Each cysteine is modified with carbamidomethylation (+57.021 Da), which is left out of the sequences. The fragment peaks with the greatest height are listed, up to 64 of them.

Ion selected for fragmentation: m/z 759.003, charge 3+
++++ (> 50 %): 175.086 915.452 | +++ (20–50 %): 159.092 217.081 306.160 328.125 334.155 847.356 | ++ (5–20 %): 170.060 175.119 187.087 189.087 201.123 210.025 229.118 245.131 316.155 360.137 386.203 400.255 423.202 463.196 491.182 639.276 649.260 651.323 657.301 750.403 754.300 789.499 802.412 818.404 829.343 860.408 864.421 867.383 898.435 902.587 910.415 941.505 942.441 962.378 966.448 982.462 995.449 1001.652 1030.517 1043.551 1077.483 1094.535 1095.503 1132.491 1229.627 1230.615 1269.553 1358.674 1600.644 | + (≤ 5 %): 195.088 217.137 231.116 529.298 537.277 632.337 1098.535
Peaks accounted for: 159.09: Imm-W; 306.16: a2; 328.13: y3; 334.16: b2; 463.20: b3; 491.18: y4; 649.26: y6; 657.30: b11^2; 829.34: y8-18; 847.36: y8; 962.38: y9; 1132.49: y11; 1269.55: y12; 1600.64: y15
Top candidate: FWEVISDEHGIDPTGTYHGD
Chance of being right: 0.99
Mods: none
Chemical formula: C102H139N25O35
Monoisotopic mass: 2273.9865 Da
Bonds covered: 10 of 19
Specificity: one end was not made by the enzyme

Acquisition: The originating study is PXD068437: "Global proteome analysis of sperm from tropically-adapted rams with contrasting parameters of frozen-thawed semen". Source species: Ovis aries. The sample: strain: hair sheep. Digestion enzyme: trypsin. MS/MS acquired on Q Exactive Plus.